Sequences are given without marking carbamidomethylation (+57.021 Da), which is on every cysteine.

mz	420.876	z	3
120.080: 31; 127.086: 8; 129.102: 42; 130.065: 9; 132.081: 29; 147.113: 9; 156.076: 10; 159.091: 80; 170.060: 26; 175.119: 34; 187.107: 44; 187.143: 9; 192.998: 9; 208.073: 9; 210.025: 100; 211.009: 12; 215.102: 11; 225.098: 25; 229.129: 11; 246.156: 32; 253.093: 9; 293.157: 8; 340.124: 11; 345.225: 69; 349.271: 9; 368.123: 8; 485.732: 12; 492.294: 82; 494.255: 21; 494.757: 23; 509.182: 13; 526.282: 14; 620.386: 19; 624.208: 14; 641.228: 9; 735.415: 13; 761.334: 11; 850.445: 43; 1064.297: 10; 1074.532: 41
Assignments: [(175.12, "y1 +R"), (246.16, "y2 +A"), (345.23, "y3 +V"), (492.29, "y4 +F"), (620.39, "y5 +K"), (735.42, "y6 +D"), (850.45, "y7 +D"), (494.26, "y8²⁺ +H"), (1074.53, "y9 +S"), (641.23, "b5"), (229.13, "y2-NH3"), (225.10, "int SH"), (253.09, "int HD"), (340.12, "int SHD"), (368.12, "int HDD"), (120.08, "Imm-F"), (159.09, "Imm-W"), (494.76, "y8²⁺ isotope")]
ID: WSHDDKFVAR
Confidence in the match: 0.99
Share of listed intensity explained: 57% | Cleavages seen: 9 of 9 | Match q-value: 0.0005 | Species: Drosophila melanogaster | Stretches of unproven order: none

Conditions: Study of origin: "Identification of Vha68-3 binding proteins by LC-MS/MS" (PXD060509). Source organism: Drosophila melanogaster. Sample details: strain: S2 cell line; material: cells; extract: anti-HA immunoprecipitate, in-gel digest. Protease: trypsin. Analysis was carried out on Orbitrap Fusion Lumos. The software merged each recognised isotope cluster into one peak at charge 1.